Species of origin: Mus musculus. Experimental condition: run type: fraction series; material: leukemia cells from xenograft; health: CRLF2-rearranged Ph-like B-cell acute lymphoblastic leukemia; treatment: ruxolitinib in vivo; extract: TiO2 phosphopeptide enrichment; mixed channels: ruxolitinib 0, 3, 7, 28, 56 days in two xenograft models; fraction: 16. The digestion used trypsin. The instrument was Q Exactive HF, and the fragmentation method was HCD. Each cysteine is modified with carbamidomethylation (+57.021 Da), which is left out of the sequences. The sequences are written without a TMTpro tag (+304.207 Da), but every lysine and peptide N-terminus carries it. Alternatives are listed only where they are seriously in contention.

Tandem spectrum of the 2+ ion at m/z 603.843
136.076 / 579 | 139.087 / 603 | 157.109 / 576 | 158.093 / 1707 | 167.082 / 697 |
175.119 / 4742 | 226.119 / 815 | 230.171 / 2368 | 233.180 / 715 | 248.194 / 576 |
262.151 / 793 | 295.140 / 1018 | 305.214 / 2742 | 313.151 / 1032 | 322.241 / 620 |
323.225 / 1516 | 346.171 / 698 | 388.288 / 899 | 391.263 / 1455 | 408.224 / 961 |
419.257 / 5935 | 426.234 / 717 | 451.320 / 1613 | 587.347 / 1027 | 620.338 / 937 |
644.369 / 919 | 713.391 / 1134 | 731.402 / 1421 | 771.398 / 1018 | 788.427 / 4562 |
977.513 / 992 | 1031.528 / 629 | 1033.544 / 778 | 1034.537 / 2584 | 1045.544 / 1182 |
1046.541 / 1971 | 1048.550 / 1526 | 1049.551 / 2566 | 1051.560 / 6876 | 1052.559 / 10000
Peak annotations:
175.119  y1 +R
262.151  y2 +S
620.338  y6
788.427  y8 +PA
419.257  b1 +N
587.347  b3 +PA
644.369  b4 +G
731.402  b5 +S
157.109  y1-H2O
158.093  y1-NH3
346.171  y3-NH3
771.398  y8-NH3
713.391  b5-H2O
391.263  a1
226.119  internal PAG
313.151  internal PAGS
426.234  internal PAGSI
305.214  whole tag
Hits:
1. NPAGSITSR (0.99)
Molecular formula: C44[13C]7H88N14[15N]2O17
Monoisotopic mass: 1205.6689 Da
Explained intensity: 44%
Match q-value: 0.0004
Species: Mus musculus
Precursor neutral mass: 1205.671 Da
Order not shown by the fragments: P2-A3, I6-T7